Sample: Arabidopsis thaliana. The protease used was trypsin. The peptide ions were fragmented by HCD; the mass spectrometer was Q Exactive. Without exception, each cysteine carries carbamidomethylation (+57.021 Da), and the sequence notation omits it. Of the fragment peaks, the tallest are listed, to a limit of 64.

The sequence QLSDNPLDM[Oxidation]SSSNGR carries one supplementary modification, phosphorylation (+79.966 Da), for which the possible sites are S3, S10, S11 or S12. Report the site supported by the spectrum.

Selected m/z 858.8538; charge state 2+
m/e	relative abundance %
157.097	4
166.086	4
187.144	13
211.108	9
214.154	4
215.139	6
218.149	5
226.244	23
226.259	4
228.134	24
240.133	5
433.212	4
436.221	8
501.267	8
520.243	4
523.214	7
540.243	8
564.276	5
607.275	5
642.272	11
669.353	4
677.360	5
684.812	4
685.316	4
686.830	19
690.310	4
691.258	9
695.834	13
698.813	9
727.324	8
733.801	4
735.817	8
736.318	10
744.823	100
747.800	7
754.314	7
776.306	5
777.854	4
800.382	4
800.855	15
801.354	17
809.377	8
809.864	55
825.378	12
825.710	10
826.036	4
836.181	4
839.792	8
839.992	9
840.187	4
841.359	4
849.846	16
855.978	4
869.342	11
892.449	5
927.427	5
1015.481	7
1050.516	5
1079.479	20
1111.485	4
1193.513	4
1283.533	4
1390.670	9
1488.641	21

The modification must be on S3, not on S10, to fit y7 at 754.314, y8 at 869.342 and y10 at 1079.479. There is a fit between y7 at 754.314, y8 at 869.342 and y10 at 1079.479 and S3, and none between y7 at 754.314, y8 at 869.342 and y10 at 1079.479 and S11. Localization to S3 is in line with y7 at 754.314, y8 at 869.342 and y10 at 1079.479; localization to S12 is not. The location is S3: QLS[Phospho]DNPLDM[Oxidation]SSSNGR.

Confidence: 90%
Fragment ions:
214.15 a2
433.21 y4
520.24 y5
540.24 y10++
607.28 y6
690.31 y7-CH4SO
736.32 y7-H2O
754.31 y7
809.86 parent-H3PO4++
849.85 parent-H2O++
869.34 y8
1015.48 y10-CH4SO
1079.48 y10
1193.51 y11